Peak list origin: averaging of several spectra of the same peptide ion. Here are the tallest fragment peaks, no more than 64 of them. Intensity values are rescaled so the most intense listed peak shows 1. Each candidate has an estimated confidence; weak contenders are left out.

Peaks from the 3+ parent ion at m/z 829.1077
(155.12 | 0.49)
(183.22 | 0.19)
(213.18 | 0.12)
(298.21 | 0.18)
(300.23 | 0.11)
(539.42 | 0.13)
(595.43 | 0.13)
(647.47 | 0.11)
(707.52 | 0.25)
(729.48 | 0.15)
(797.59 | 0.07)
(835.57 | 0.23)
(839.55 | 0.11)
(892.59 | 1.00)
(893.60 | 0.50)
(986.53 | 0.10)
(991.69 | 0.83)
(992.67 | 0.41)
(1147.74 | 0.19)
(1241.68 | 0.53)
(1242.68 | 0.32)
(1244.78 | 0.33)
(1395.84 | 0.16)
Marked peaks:
m/z 835.57: y8
m/z 892.59: y9
m/z 991.69: y10
m/z 1147.74: y12
m/z 1244.78: y13
m/z 298.21: b3
m/z 1241.68: b12
m/z 1395.84: b14
m/z 797.59: b16^2
m/z 300.23: y3-17
m/z 707.52: b8-18
m/z 183.22: a2
m/z 539.42: a6
m/z 893.60: y9 isotope
m/z 992.67: y10 isotope
m/z 1242.68: b12 isotope
Interpretation: IPSVGLGTWQSDPGVVGNAVYAAVK
Certainty: 90%
Modifications: none; Chemical formula: C113H177N29O34; Monoisotopic mass: 2484.3013 Da; Intensity explained: 82%; Bond coverage: 7 of 24

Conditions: The origin of the sample is Zea mays. Fragmentation type: HCD. Low-resolution MS/MS; allow 0.5 m/z on fragment masses.